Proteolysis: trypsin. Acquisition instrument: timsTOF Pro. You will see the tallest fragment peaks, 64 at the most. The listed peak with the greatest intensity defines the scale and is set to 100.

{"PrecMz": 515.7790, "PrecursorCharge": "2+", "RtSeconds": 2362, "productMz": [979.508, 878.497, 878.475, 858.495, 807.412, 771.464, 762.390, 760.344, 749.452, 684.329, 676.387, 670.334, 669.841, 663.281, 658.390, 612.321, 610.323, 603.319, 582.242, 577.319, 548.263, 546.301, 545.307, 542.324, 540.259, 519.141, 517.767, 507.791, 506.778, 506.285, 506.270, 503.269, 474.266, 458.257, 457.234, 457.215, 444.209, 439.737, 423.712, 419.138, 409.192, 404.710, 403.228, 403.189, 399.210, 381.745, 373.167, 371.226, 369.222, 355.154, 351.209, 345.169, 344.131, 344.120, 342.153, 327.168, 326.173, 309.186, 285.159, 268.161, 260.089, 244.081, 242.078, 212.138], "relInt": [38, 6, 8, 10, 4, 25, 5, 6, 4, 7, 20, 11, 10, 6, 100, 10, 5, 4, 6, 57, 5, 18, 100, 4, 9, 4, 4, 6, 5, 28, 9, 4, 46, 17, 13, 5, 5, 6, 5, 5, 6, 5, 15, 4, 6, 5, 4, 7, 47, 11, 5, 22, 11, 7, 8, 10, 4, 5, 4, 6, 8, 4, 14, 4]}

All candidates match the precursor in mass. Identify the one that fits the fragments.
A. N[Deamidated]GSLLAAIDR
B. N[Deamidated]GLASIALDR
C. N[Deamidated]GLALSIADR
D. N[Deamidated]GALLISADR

A: N[Deamidated]GSLLAAIDR. The b and y ion matches total 8 for A, 4 for B, 2 for C and 1 for D.

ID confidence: high
Ion assignments: y3 = 403.228 | y4 = 474.266 | y5 = 545.307 | y6 = 658.390 | y7 = 771.464 | y8 = 858.495 | b3 = 260.089 | b4 = 373.167 | y4-17 = 457.234 | b3-18 = 242.078 | b4-18 = 355.154 | b6-17 = 540.259 | b7-18 = 610.323 | precursor-18^2 = 506.778 | internal-GSLL = 371.226